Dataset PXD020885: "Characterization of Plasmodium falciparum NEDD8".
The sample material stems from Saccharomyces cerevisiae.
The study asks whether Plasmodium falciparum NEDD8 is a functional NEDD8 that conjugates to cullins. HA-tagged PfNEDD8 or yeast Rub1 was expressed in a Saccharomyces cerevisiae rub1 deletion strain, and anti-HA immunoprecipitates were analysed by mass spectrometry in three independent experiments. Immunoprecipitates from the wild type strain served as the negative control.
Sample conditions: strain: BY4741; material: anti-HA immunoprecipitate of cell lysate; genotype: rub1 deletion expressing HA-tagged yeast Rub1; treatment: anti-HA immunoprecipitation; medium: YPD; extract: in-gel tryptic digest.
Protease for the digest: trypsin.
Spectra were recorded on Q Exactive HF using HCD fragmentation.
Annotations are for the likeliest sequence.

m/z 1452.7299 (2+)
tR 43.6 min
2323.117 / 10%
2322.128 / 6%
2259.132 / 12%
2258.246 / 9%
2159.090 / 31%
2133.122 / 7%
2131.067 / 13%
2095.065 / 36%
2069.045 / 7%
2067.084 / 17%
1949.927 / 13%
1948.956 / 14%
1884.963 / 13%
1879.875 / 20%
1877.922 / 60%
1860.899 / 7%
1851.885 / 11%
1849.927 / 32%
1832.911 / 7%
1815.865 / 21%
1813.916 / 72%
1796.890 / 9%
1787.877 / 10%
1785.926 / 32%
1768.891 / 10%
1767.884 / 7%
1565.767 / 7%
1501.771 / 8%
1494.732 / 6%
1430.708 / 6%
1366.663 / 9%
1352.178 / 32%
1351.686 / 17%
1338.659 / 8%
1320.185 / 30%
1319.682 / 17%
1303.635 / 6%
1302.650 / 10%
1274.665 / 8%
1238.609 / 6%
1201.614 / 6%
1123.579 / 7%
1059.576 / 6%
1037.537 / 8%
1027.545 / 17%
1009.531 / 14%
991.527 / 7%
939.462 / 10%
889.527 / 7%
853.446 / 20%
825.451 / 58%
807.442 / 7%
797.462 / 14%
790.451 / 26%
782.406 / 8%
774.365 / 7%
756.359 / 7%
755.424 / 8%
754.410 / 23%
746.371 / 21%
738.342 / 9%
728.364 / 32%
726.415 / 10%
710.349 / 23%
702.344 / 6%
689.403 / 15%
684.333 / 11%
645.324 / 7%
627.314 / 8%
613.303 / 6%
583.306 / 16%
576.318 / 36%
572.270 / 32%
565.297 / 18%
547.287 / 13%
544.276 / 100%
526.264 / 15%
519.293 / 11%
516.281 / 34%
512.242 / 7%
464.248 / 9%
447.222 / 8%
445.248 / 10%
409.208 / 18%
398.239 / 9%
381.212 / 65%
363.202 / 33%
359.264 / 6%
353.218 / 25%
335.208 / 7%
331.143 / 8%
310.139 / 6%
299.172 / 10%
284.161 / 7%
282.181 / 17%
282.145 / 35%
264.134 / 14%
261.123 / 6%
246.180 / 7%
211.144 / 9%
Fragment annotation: y2 246.180 | b3-H2O 282.145 | PLA internal 282.181 | PSV internal 284.161 | LGC[Carbamidomethyl] internal 331.143 | y3 359.264 | PPSV internal 381.212 | YPLA internal 445.248 | PSVY internal 447.222 | y4 519.293 | PPSVY internal 544.276 | b6-H2O 565.297 | y5 576.318 | b6 583.306 | y6 689.403 | b7-H2O 728.364 | b7 746.371 | y7 790.451 | y8 889.527 | y18++ 939.462 | b10-H2O 1009.531 | b10 1027.545 | y10 1123.579 | y26-CH4SO++ 1319.682 | y26-CH4SO++ isotope 1320.185 | y26++ 1351.686 | y26++ isotope 1352.178 | y12 1366.663 | y13 1494.732 | y14-CH4SO 1501.771 | y14 1565.767 | y18-CH4SO 1813.916 | b19-NH3 1851.885 | y18-NH3 1860.899 | y18 1877.922 | y19 1948.956 | y21 2159.090 | y22 2322.128 | y22 isotope 2323.117
Candidate sequences:
- TTPPSVYPLAPGSAAQT[Formyl]NSM[Oxidation]VTLGC[Carbamidomethyl]LVK (likely, 80%)
- TTPPSVYPLAPGSAAQTNS[Formyl]M[Oxidation]VTLGC[Carbamidomethyl]LVK (long shot, 10%)